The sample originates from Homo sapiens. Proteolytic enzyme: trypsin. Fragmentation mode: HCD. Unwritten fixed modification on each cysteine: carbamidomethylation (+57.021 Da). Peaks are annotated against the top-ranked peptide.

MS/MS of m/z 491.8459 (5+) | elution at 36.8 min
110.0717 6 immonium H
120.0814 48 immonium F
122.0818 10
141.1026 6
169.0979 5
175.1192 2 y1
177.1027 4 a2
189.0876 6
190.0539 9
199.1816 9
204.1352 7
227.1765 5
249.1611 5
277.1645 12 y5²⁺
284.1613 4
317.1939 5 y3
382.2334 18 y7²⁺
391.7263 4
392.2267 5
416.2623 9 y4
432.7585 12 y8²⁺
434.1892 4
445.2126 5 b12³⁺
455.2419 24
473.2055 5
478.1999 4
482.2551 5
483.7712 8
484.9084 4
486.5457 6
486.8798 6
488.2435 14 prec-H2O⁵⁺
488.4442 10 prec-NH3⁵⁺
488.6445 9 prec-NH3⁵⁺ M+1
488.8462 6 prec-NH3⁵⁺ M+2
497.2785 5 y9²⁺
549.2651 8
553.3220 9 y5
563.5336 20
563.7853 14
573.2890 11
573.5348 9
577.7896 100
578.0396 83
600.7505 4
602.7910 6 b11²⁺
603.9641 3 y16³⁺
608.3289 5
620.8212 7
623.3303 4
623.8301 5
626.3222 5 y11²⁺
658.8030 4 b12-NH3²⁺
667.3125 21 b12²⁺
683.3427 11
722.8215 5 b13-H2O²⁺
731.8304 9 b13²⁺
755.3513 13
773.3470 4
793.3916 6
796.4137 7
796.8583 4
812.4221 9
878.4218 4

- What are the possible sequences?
  FGARVDGRSEEEEETPLHVAAR (very strong)

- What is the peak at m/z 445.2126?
  The m/z 445.2126 peak is b12³⁺, meaning the first 12 residues (FGARVDGRSEEE), charge 3+.